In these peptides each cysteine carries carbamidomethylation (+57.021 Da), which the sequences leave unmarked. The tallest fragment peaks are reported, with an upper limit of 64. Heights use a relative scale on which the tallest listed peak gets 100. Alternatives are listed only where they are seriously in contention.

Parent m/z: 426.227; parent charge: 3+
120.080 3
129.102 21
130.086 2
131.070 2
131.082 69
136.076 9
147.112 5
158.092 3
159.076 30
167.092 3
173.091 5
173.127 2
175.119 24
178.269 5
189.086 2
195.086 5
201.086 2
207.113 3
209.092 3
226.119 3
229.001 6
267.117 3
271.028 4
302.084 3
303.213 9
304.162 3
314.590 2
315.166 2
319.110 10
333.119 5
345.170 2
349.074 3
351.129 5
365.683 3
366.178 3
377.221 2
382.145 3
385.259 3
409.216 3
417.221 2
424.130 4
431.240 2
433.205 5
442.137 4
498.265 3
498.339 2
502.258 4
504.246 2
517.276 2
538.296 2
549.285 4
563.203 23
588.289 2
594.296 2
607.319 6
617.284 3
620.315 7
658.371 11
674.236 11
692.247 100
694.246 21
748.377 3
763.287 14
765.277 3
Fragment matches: y1 = 175.119; y2 = 303.213; y4 = 549.285; y5 = 620.315; y6 = 748.377; y9^2 = 517.276; b3 = 315.166; y1-17 = 158.092; y6-18^2 = 365.683; y6-17^2 = 366.178; b2-18 = 226.119
Peptide call: DKATLQAMDKR (90%)
PTMs: none
Formula: C52H93N17O18S
Cleavages seen: 7 of 10
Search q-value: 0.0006
Source protein: Kynurenine--oxoglutarate transaminase 1 (Kyat1, Q8BTY1)
Protein positions: 404-414
Species: Mus musculus
Measured neutral mass: 1275.659 Da
Order not shown by the fragments: D1-K2, T4-L5, M8-D9

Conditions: Organism(s): Mus musculus. Conditions of this sample: material: liver; time: adult; extract: 80S ribosome (monosome) proteins. Protease used: trypsin. Peptides were fragmented with HCD and the spectra were recorded on Orbitrap Fusion Lumos.